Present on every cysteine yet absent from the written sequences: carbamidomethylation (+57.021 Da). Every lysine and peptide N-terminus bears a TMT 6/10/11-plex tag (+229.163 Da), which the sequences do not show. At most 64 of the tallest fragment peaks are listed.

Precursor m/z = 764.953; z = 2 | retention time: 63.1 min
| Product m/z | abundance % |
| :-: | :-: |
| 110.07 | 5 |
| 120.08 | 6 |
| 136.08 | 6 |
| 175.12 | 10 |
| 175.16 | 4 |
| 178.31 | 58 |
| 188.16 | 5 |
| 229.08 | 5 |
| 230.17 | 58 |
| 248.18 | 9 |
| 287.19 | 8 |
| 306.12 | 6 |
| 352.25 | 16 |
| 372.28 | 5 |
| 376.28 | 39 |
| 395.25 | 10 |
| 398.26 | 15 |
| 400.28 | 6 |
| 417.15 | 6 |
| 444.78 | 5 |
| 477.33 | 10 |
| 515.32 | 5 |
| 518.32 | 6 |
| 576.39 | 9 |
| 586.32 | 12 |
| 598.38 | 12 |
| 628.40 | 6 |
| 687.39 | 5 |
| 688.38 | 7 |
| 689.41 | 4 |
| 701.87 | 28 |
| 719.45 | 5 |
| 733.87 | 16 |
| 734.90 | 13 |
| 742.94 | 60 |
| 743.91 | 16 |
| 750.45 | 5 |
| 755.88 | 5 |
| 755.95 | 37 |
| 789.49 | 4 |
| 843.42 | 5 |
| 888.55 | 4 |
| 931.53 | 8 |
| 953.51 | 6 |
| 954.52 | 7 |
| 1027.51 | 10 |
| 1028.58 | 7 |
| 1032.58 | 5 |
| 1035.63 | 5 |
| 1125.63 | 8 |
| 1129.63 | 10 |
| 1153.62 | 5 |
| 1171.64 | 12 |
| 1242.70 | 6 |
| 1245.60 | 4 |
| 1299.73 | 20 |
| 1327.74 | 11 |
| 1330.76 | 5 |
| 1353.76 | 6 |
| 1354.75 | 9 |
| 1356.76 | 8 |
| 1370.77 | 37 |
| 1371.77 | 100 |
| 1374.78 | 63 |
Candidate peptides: {"GLTSTIETVK, carrying a sodium ion in place of a proton (+21.982 Da) at an undetermined site": "fair"}
Matched peaks: 376.28 y1 | 576.39 y3 | 1028.58 y7 | 1129.63 y8 | 1242.70 y9 | 287.19 b1 | 400.28 b2 | 689.41 b5 | 953.51 b7 | 1153.62 b9 | 372.28 a2 | 1125.63 a9 | 755.95 prec-H2O++ | 230.17 tag ion | 954.52 b7 isotope

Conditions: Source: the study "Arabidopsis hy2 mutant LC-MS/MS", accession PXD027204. Sample organism: Arabidopsis thaliana. Seedlings lysed in urea/SDS buffer, FASP digestion, TMT6 labelling, offline pre-fractionation on Ultimate 3000, nano-LC-MS/MS on Orbitrap Fusion Lumos with EASY-nLC; Proteome Discoverer 2.1 and Scaffold Q+. Conditions of this sample: strain: Col-4; material: seedlings; genotype: wild type; medium: half-strength Murashige and Skoog, 1% sucrose, agar; fraction: 5. Digestion: trypsin. The instrument was Orbitrap Fusion Lumos, and the fragmentation method was HCD.